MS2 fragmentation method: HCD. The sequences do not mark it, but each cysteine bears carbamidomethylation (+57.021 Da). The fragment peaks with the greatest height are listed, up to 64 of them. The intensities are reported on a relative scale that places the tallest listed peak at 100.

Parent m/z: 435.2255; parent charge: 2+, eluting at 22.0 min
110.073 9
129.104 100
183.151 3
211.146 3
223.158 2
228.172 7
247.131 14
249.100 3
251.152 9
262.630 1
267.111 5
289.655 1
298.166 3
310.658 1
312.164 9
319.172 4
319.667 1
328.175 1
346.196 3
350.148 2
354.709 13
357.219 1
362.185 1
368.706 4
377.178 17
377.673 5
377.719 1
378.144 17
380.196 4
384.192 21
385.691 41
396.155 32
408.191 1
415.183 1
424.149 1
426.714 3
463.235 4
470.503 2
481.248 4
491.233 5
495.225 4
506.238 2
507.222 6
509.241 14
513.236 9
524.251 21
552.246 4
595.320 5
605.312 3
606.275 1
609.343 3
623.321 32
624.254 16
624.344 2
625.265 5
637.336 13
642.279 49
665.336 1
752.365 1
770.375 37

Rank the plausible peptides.
1) VKEEHLD (99%)

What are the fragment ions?
247.131 (y2) | 384.192 (y3) | 513.236 (y4) | 642.279 (y5) | 770.375 (y6) | 385.691 (y6 2+) | 228.172 (b2) | 357.219 (b3) | 623.321 (b5) | 312.164 (b5 2+) | 368.706 (b6 2+) | 495.225 (y4-H2O) | 752.365 (y6-H2O) | 377.178 (y6-NH3 2+) | 211.146 (b2-NH3) | 605.312 (b5-H2O) | 426.714 (parent-NH3 2+) | 223.158 (internal HL-CO) | 249.100 (internal EH-H2O) | 251.152 (internal HL) | 267.111 (internal EH) | 362.185 (internal EHL-H2O) | 378.144 (internal EEH-H2O) | 380.196 (internal EHL) | 396.155 (internal EEH) | 509.241 (internal EEHL) | 524.251 (internal KEEH) | 110.073 (imm(H))

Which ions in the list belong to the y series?
y2, y3, y4, y5 and y6.

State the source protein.
Lethal(3)malignant brain tumor-like protein 2 (L3MBTL2, Q969R5), residues 674 to 680.

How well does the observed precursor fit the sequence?
Theoretical m/z 435.2218; mass error +8.5 ppm.